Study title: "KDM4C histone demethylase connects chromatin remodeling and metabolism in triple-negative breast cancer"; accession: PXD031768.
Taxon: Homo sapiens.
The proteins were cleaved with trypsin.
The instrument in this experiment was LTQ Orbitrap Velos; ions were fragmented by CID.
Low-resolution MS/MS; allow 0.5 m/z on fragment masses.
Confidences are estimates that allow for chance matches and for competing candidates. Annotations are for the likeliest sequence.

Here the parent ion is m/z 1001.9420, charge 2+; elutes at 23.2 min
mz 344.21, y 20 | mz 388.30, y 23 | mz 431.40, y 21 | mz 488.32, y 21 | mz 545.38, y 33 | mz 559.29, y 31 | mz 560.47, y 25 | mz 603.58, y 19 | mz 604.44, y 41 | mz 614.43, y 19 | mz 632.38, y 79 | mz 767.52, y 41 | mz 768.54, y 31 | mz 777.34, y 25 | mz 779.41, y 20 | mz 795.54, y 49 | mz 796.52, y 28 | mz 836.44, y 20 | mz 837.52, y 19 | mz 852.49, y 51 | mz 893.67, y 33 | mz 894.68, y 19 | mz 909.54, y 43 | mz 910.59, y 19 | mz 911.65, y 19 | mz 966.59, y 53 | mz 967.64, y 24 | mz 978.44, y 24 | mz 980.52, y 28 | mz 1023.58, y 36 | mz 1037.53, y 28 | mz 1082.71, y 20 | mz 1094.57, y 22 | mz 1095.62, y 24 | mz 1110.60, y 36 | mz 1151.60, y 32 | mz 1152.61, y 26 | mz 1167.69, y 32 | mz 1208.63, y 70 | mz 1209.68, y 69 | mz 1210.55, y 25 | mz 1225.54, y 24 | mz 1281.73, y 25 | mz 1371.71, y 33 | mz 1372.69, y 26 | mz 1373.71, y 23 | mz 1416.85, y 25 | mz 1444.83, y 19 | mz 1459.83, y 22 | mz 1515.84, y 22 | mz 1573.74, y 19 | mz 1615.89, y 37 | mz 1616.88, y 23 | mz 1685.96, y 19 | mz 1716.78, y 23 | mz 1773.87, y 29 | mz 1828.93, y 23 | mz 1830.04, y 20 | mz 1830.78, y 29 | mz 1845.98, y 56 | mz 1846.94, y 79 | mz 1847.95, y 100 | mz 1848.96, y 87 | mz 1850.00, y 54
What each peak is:
y4+ 388.30
y7+ +GGG 559.29
y9+ +GY 779.41
y10+ +G 836.44
y11+ +G 893.67
y12+ +S 980.52
y13+ +G 1037.53
y14+ +G 1094.57
y15+ +G 1151.60
y16+ +G 1208.63
y17+ +Y 1371.71
y19+ +GS 1515.84
y22+ +GSG 1716.78
b2+ +(tmt)-GG 344.21
b3+ +S 431.40
b4+ +G 488.32
b5+ +G 545.38
b6+ +S 632.38
b7+ +Y 795.54
b8+ +G 852.49
b9+ +G 909.54
b10+ +G 966.59
b11+ +G 1023.58
b12+ +S 1110.60
b13+ +G 1167.69
b15+ +GG 1281.73
b16+ +Y 1444.83
b19+ +GGG 1615.89
b22+ +SGS(-h2o) 1828.93
b6-H2O+ 614.43
b7-H2O+ 777.34
a6+ 604.44
a7+ 767.52
b7+ iso1 796.52
y11+ iso1 894.68
b9+ iso1 910.59
b10+ iso1 967.64
y15+ iso1 1152.61
y17+ iso1 1372.69
b19+ iso1 1616.88
b22+ iso1 1830.04
Best hit: (tmt)-GGSGGSYGGGGSGGGYGGGSGS(-h2o)R, about even; or (tmt)-GGSGGSYGGGGSGGGYGGGS(-h2o)GSR, about even
These differ only in where the modification sits.
Protein's organism: Homo sapiens